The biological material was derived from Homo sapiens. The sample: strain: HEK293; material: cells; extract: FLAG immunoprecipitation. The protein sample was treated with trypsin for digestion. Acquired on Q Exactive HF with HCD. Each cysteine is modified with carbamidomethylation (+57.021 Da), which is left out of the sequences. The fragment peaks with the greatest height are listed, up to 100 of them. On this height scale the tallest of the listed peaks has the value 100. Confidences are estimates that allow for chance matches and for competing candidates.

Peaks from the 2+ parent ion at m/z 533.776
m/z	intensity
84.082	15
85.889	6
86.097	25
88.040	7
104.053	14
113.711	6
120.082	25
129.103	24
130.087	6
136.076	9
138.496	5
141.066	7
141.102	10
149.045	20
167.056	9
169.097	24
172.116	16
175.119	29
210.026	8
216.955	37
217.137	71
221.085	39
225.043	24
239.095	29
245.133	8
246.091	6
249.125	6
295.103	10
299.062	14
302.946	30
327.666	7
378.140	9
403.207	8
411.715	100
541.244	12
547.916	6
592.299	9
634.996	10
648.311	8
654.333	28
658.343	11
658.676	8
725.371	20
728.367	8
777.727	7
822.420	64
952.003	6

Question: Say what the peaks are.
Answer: 86.097 Imm-L/I | 88.040 Imm-D | 104.053 Imm-M | 141.102 int PA-CO | 169.097 int PA | 175.119 y1 | 217.137 a2 | 245.133 b2 | 327.666 y5++ | 403.207 y7-NH3++ | 411.715 y7++ | 541.244 y4 | 648.311 int PALNHD | 654.333 y5 | 725.371 y6 | 822.420 y7

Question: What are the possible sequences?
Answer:
1. MLPALNHDR: 99%

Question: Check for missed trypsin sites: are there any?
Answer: Missed cleavages: none.

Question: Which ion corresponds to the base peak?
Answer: Ion: y7++. m/z: 411.715. Corresponds to the last 7 residues (PALNHDR), charge 2+.